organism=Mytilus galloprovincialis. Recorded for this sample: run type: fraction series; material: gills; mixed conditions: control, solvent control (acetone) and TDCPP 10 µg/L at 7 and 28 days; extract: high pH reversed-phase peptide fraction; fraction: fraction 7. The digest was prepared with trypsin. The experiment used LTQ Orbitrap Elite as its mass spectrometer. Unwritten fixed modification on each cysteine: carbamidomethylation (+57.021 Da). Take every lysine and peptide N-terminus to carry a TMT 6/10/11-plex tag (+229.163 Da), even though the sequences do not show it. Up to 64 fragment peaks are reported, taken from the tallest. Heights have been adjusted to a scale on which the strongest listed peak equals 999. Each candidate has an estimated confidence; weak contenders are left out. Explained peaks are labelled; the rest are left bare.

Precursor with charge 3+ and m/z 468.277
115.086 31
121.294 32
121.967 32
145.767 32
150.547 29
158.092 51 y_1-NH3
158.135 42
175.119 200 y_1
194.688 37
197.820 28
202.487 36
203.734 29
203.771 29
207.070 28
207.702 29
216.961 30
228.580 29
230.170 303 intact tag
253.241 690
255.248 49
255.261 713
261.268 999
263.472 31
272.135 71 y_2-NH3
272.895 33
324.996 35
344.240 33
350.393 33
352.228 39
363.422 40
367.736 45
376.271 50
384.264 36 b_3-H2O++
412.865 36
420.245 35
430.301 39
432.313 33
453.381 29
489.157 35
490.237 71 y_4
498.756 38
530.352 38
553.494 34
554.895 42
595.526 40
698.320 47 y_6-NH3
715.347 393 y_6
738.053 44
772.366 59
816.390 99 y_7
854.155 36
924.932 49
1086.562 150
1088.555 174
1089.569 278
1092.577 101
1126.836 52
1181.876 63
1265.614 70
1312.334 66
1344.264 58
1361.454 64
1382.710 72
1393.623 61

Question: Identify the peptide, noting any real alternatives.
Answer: KTPQSNNR
P(correct): 98%
Alternative assignments: nothing close

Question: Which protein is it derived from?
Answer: Antigen KI-67 (MGAL_10B066930, A0A8B6CXX8), residues 797 to 804 (not unique: other genes encoding it, 1).

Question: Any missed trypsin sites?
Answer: 1, on the C-terminal side of K1.

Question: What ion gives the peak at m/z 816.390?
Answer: Peak at m/z 816.390, assigned y_7: the last 7 residues (TPQSNNR), charge 1+.

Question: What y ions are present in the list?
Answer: y1, y4, y6 and y7.